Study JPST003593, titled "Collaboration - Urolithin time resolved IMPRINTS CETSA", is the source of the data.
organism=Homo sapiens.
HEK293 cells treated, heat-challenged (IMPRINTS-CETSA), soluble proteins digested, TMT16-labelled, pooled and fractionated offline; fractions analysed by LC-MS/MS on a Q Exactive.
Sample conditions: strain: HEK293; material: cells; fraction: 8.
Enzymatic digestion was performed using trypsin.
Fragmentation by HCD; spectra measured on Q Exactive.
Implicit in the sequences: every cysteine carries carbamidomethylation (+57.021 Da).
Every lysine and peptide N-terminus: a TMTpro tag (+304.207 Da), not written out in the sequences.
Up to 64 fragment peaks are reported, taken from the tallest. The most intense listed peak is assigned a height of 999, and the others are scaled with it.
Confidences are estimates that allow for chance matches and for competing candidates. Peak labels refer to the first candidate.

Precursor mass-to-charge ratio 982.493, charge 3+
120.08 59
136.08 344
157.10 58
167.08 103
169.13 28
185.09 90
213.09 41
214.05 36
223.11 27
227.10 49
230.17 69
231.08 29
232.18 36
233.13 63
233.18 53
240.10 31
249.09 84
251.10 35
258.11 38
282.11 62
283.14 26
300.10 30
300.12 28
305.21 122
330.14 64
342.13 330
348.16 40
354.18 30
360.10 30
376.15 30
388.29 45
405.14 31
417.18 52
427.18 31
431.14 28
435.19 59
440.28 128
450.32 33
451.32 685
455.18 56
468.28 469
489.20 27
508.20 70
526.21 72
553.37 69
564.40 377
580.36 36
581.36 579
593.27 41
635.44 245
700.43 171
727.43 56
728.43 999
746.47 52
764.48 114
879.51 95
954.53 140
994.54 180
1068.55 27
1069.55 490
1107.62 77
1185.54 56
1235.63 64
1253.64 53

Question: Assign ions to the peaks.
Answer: 451.32 is y1; 564.40 is y2; 635.44 is y3; 764.48 is y4; 879.51 is y5; 994.54 is y6; 1107.62 is y7; 468.28 is b1; 581.36 is b2; 728.43 is b3; 954.53 is b5; 1069.55 is b6; 1253.64 is b8; 746.47 is y4-H2O; 1235.63 is b8-H2O; 440.28 is a1; 553.37 is a2; 700.43 is a3; 157.10 is int. PS-CO; 167.08 is int. PS-H2O; 185.09 is int. PS; 213.09 is int. DP; 223.11 is int. SY-CO; 227.10 is int. PE; 231.08 is int. TM(+15.99)-H2O; 249.09 is int. TM(+15.99); 251.10 is int. SY; 282.11 is int. DPS-H2O; 300.12 is int. DPS; 330.14 is int. PSY-H2O; 342.13 is int. PED; 348.16 is int. PSY; 360.10 is int. DDE; 376.15 is int. M(+15.99)ID; 431.14 is int. DDEA; 435.19 is int. PSYS; 489.20 is int. FPED; 526.21 is int. PEDPS; 120.08 is imm(F); 136.08 is imm(Y); 305.21 is tag ion

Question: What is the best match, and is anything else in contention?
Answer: {"YLFPEDPSYSSTM(+15.99)IDDEALK": 0.99}

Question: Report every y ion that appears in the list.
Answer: y1, y2, y3, y4, y5, y6 and y7.

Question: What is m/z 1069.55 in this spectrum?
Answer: For m/z 1069.55, the assignment is b6: the first 6 residues (YLFPED), charge 1+.

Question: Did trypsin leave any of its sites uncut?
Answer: No missed cleavages.